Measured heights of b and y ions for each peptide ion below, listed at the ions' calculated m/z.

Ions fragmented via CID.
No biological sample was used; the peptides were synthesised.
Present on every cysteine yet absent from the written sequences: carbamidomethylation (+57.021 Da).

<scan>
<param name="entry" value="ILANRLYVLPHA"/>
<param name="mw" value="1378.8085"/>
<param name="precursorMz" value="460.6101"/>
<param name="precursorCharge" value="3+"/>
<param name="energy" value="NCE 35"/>
<mzs>227.11 324.17 341.22 412.26 422.76 437.25 536.32 541.81 568.36 577.36 633.87 699.38</mzs>
<intensities>12 4 2 1 3 4 6 4 3 100 18 3</intensities>
<ion>"y(2)" "y(3)" "b(6)++" "b(4)" "b(7)++" "y(4)" "y(5)" "y(9)++" "b(5)" "b(10)++" "y(11)++" "y(6)"</ion>
</scan>

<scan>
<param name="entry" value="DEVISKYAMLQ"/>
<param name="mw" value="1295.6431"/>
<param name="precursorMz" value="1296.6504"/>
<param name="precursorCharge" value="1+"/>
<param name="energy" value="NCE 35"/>
<mzs>457.23 544.26 625.30 672.36 753.40 835.42 840.43 906.46 953.51 1037.50 1052.58 1150.58 1181.62</mzs>
<intensities>5 5 2 5 8 28 16 38 6 37 7 100 19</intensities>
<ion>"b(4)" "b(5)" "y(5)" "b(6)" "y(6)" "b(7)" "y(7)" "b(8)" "y(8)" "b(9)" "y(9)" "b(10)" "y(10)"</ion>
</scan>

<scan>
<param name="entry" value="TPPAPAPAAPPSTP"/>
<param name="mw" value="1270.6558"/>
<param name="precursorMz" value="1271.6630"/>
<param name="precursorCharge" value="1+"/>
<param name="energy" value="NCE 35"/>
<mzs>401.20 498.26 535.29 569.29 703.38 737.38 774.41 871.47 905.47 976.51 1055.55 1073.56 1156.60 1170.62</mzs>
<intensities>2 55 1 2 11 30 87 6 34 4 11 43 100 17</intensities>
<ion>"y(4)" "y(5)" "b(6)" "y(6)" "b(8)" "y(8)" "b(9)" "b(10)" "y(10)" "y(11)" "b(12)" "y(12)" "b(13)" "y(13)"</ion>
</scan>